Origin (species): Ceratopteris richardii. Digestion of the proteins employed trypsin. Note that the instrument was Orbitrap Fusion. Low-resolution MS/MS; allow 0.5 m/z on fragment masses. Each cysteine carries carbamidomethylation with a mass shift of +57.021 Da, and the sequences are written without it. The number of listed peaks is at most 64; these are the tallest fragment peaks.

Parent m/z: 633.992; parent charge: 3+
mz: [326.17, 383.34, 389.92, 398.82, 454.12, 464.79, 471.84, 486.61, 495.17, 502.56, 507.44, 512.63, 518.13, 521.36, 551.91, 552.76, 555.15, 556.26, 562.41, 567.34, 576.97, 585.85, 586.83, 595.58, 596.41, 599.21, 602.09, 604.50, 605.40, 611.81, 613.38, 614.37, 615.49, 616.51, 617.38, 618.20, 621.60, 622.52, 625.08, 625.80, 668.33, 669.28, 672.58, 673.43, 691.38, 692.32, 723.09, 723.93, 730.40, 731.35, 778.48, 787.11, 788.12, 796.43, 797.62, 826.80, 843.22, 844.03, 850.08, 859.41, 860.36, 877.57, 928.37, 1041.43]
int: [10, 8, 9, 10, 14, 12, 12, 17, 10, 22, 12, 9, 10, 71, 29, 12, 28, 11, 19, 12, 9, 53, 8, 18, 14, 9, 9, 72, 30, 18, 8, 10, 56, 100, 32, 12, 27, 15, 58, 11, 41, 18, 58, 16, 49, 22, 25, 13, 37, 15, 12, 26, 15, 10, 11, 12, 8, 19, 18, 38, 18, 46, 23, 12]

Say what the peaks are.
615.49 y6, 730.40 y7 +D, 859.41 y8 +E, 616.51 y11++ +PYL, 668.33 b6, 383.34 b7++ +P, 928.37 b8 +Y, 464.79 b8++, 521.36 b9++ +L, 585.85 b10++ +E, 877.57 b16++, 669.28 b6 13C, 731.35 y7 13C, 860.36 y8 13C

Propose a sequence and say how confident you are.
* VGHFQVPYLEDPNTGVK: 0.99

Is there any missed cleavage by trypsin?
No missed sites.

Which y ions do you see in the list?
y6, y7, y8 and y11.